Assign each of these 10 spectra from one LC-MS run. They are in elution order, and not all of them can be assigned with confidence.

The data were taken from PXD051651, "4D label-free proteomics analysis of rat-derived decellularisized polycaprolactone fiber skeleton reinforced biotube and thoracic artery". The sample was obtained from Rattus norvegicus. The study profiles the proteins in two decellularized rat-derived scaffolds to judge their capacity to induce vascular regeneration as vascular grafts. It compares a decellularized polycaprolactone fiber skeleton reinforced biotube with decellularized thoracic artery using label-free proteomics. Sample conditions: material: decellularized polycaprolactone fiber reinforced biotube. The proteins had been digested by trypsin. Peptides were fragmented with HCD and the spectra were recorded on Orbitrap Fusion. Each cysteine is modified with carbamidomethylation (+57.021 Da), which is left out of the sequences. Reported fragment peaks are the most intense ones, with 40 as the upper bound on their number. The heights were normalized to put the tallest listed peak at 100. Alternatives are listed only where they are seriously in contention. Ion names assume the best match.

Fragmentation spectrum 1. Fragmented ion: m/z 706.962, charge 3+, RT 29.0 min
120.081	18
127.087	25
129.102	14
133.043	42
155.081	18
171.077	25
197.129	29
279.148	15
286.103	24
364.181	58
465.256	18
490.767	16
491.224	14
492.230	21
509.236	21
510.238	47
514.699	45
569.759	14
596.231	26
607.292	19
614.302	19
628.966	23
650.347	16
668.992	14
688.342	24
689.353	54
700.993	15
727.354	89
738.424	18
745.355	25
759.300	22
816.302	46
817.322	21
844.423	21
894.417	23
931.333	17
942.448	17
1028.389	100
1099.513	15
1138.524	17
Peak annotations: y4 (596.231); y5 (759.300); y6 (816.302); y7 (931.333); y8 (1028.389); y8^2 (514.699); b6 (745.355); b7 (844.423); b6-H2O (727.354); b6-H2O^2 (364.181); immonium C(cam) (133.043)
Peptide call: VKCDLEVSCPDGYTCCR
Confidence: 90%
Matched intensity: 45%; Cleavages seen: 7 of 16; Organism: Rattus norvegicus; Stretches of unproven order: V1-E6, S8-C9, T14-R17

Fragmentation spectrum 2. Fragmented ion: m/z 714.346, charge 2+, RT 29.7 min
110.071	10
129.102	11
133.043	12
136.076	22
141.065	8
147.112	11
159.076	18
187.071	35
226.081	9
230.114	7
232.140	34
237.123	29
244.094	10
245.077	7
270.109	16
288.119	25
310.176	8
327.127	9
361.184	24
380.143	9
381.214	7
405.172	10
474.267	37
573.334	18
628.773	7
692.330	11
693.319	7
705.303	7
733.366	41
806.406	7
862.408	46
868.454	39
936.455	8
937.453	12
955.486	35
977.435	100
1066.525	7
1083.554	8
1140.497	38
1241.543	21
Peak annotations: y1 (147.112); y2 (310.176); y3 (381.214); y7 (868.454); y8 (955.486); y9 (1083.554); b2 (244.094); y1-H2O (129.102); y9-NH3 (1066.525); b2-H2O (226.081); b3-H2O (327.127); immonium Y (136.076)
Peptide call: ENTQSPYNLAYK
Confidence: 99%
Matched intensity: 23%; Cleavages seen: 7 of 11; Organism: Rattus norvegicus; Stretches of unproven order: E1-N2, P6-L9

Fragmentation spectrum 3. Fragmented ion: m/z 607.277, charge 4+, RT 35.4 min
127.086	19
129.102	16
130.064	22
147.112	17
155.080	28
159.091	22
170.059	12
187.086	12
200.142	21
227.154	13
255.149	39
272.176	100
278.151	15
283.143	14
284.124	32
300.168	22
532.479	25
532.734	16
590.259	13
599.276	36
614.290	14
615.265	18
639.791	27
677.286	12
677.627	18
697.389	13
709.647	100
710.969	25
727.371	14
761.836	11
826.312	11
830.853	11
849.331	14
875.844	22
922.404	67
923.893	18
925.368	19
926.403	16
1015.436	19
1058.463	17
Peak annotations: y1 (147.112); y2 (278.151); y10^2 (639.791); y12^2 (761.836); y15^2 (922.404); y15^3 (615.265); y17^2 (1015.436); y17^3 (677.286); y18^3 (709.647); y18^4 (532.479); b2 (300.168); y1-H2O (129.102); a2 (272.176); int PG-CO (127.086); int PG (155.080); int PGE (284.124); immonium W (159.091); y18^4 isotope (532.734)
Peptide call: WLPGEPSHEN[Deamidated]NRQEDCVVMK
Confidence: 70%
Lower-ranked matches: WLPGEPSHENN[Deamidated]RQEDCVVMK 15%
The doubt is over which residue is modified.
Organism: Rattus norvegicus

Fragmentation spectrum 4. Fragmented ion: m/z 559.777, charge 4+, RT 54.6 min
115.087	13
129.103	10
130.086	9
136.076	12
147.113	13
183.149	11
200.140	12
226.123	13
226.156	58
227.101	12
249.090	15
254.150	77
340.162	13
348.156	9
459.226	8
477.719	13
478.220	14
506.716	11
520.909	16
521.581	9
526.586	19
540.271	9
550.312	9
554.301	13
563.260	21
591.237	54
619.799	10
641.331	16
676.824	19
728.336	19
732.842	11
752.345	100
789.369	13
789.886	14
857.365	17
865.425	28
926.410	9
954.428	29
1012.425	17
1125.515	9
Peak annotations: y1 (147.113); y8 (1012.425); y8^2 (506.716); y9 (1125.515); y9^2 (563.260); y10^2 (619.799); y11^2 (676.824); y13^2 (789.369); y13^3 (526.586); b2 (249.090); b4 (459.226); y1-H2O (129.103); y1-NH3 (130.086); b5-H2O (554.301); b6-H2O (641.331); int PQN (340.162)
Peptide call: M[Oxidation]TPILSPQNLLSCDTHHQK
Confidence: 90%
Matched intensity: 28%; Cleavages seen: 8 of 18; Organism: Rattus norvegicus; Stretches of unproven order: M1-T2, P3-I4, L5-S6, P7-Q8, S12-Q18

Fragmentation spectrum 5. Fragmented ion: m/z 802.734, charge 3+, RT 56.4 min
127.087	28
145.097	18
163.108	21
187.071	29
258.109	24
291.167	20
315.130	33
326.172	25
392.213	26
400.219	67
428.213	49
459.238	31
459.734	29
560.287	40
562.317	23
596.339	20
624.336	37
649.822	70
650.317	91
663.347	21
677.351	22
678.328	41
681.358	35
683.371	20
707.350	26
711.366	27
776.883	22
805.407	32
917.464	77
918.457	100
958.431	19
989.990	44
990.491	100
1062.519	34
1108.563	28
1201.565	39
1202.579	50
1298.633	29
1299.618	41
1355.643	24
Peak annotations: no assignments
Peptide call: none found

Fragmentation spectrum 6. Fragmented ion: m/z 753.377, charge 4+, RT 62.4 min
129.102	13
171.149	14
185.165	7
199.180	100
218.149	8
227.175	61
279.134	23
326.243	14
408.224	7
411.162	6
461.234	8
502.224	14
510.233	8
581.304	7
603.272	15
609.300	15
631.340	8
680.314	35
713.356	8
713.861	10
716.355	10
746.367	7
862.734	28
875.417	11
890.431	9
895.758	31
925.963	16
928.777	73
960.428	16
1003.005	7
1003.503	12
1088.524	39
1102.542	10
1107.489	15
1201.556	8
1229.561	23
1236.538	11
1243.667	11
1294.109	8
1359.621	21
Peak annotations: y2 (218.149); y4 (461.234); y6 (631.340); y7 (746.367); y8 (875.417); y11 (1102.542); y13 (1359.621); y13^2 (680.314); y16^2 (890.431); y20^2 (1088.524); y24^3 (862.734); y25^3 (895.758); y26^3 (928.777); b2 (227.175); b3 (326.243); y1-H2O (129.102); b19-H2O^2 (1003.005); b19-NH3^2 (1003.503); a2 (199.180); int TDGH (411.162)
Peptide call: LIVVTDGHPLEGYKEPCGGLEDAVNEAK
Confidence: 90%
Matched intensity: 67%; Cleavages seen: 12 of 27; Organism: Rattus norvegicus; Stretches of unproven order: T5-H8, P9-G12, Y13-E15, P16-C17, G18-L20, A23-V24, N25-E26, A27-K28

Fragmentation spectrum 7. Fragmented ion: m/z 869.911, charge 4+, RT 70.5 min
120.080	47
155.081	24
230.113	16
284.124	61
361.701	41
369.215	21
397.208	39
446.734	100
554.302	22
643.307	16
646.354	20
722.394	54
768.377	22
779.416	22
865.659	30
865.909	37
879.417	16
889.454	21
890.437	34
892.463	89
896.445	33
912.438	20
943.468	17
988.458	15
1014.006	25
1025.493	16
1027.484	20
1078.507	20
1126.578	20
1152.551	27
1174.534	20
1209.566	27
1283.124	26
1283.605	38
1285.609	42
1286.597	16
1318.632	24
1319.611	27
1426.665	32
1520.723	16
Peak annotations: y6 (646.354); y8 (896.445); y9 (1025.493); y11 (1285.609); y11^2 (643.307); y17^2 (1014.006); y18^2 (1078.507); y19^3 (768.377); y20^2 (1209.566); y21^2 (1283.124); y22^2 (1318.632); y22^3 (879.417); y26^3 (1027.484); b2 (155.081); b3 (284.124); b4 (397.208); b9 (912.438); b11 (1174.534); a4 (369.215); p-NH3^4 (865.659); int TQ (230.113); immonium F (120.080); p-NH3^4 isotope (865.909)
Peptide call: PGEITQSQAFDFEFTHVEKPYESYTGQNVK
Confidence: 90%
Matched intensity: 51%; Cleavages seen: 13 of 29; Stretches of unproven order: P1-G2, T5-Q8, F14-K19, P20-Y21, S23-Y24, T25-K30

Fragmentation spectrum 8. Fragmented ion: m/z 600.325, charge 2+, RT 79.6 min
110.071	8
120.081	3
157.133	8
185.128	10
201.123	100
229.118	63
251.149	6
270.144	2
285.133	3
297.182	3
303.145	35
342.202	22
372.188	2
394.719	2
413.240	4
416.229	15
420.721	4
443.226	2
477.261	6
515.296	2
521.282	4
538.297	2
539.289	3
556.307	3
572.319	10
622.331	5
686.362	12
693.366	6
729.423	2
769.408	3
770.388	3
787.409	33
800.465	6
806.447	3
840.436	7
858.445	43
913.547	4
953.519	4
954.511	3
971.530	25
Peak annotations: y2 (303.145); y3 (416.229); y4 (515.296); y5 (572.319); y6 (686.362); y7 (787.409); y8 (858.445); y9 (971.530); b2 (229.118); b3 (342.202); b4 (413.240); y2-H2O (285.133); y7-NH3 (770.388); y8-H2O (840.436); y8-H2O^2 (420.721); y9-H2O (953.519); y9-NH3 (954.511); y9-H2O^2 (477.261); a2 (201.123); int LA-CO (157.133); int LA (185.128); int IH (251.149); int TNGV (372.188); immonium H (110.071); immonium F (120.081)
Peptide call: DILATNGVIHF
Confidence: 99%
Matched intensity: 89%; Cleavages seen: 8 of 10; Organism: Rattus norvegicus; Stretches of unproven order: D1-I2, H10-F11

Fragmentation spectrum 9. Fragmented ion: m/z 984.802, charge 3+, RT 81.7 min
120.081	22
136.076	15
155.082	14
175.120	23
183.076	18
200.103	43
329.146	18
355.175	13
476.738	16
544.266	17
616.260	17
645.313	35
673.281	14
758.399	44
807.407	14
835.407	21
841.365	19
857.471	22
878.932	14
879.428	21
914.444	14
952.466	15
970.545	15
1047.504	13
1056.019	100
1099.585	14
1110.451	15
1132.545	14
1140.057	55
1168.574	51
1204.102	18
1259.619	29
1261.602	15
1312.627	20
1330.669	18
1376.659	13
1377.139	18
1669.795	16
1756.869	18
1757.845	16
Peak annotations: y1 (175.120); y4 (544.266); y5 (645.313); y6 (758.399); y7 (857.471); y8 (970.545); y9 (1099.585); y10 (1259.619); y11 (1330.669); y15 (1669.795); y15^2 (835.407); y16 (1756.869); y16^2 (878.932); y17^2 (914.444); y19^2 (1056.019); y21^2 (1140.057); y22^2 (1168.574); y23^2 (1204.102); y24^2 (1261.602); y26^2 (1376.659); b2 (200.103); b3 (329.146); b6 (616.260); b7 (673.281); b9 (841.365); y11-H2O (1312.627); y19-NH3^2 (1047.504); b2-NH3 (183.076); int GP (155.082); int APW (355.175); y16^2 isotope (879.428)
Peptide call: AQETDAGPAPWASGPNAACELVLTTMHR at M+1
Confidence: 99%
Matched intensity: 84%; Cleavages seen: 19 of 27; Organism: Rattus norvegicus; Stretches of unproven order: A1-Q2, P8-A9, P10-W11, G14-A17, T25-H27

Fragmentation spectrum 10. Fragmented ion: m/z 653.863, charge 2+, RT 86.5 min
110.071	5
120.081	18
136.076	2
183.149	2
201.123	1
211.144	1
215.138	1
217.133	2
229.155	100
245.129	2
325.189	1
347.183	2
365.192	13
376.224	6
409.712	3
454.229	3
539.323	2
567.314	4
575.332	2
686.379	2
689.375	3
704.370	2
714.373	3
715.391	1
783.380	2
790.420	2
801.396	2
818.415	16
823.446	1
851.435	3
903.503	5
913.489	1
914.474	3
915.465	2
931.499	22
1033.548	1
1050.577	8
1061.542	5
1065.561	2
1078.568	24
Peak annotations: y2 (229.155); y3 (376.224); b3 (365.192); b5 (575.332); b6 (689.375); b7 (818.415); b7^2 (409.712); b8 (931.499); b9 (1078.568); y2-H2O (211.144); y6-H2O (714.373); b3-H2O (347.183); b7-NH3 (801.396); b8-H2O (913.489); b8-NH3 (914.474); b9-NH3 (1061.542); a7 (790.420); a8 (903.503); a9 (1050.577); int FP-CO (217.133); int FP (245.129); int PLN (325.189); int PLNE (454.229); int PLNEL (567.314); immonium H (110.071); immonium F (120.081)
Peptide call: NLHPLNELFPL
Confidence: 99%
Matched intensity: 91%; Cleavages seen: 6 of 10; Stretches of unproven order: N1-H3, P4-L5, P10-L11